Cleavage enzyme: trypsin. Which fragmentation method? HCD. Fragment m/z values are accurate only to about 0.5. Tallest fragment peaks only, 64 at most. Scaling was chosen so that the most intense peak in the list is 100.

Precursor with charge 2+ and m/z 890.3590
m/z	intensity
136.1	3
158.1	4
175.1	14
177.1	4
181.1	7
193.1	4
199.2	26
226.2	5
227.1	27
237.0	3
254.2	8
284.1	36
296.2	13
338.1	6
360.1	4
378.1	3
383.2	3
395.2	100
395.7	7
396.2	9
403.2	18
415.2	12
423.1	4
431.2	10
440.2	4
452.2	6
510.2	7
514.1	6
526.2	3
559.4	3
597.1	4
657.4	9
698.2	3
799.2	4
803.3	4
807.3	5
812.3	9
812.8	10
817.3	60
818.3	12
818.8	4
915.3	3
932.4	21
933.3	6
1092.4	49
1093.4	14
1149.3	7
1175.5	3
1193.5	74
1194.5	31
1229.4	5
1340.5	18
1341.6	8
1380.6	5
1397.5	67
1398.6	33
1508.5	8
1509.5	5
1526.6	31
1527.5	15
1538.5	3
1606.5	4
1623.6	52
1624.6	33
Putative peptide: (cam)-VPEGFTC(cam)DC(cam)FDGYR
Match confidence: 75%
Other candidates: something else 25%
Precursor neutral mass: 1778.703 Da
What each peak is:
imm Y: 136.1
y1-NH3+: 158.1
y1+: 175.1
a2+: 226.2
b2+: 254.2
y2+: 338.1
y3-NH3+: 378.1
b3+: 383.2
y3+: 395.2
b4+: 440.2
y4+: 510.2
a5+: 559.4
y5+: 657.4
y13++: 812.8
y6+: 817.3
y6+ iso1: 818.3
y7-NH3+: 915.3
y7+: 932.4
y7+ iso1: 933.3
y8+: 1092.4
y8+ iso1: 1093.4
y9-H2O+: 1175.5
y9+: 1193.5
y9+ iso1: 1194.5
y10+: 1340.5
y10+ iso1: 1341.6
y11-NH3+: 1380.6
y11+: 1397.5
y11+ iso1: 1398.6
y12-H2O+: 1508.5
y12+: 1526.6
y12+ iso1: 1527.5
y13-NH3+: 1606.5
y13+: 1623.6
y13+ iso1: 1624.6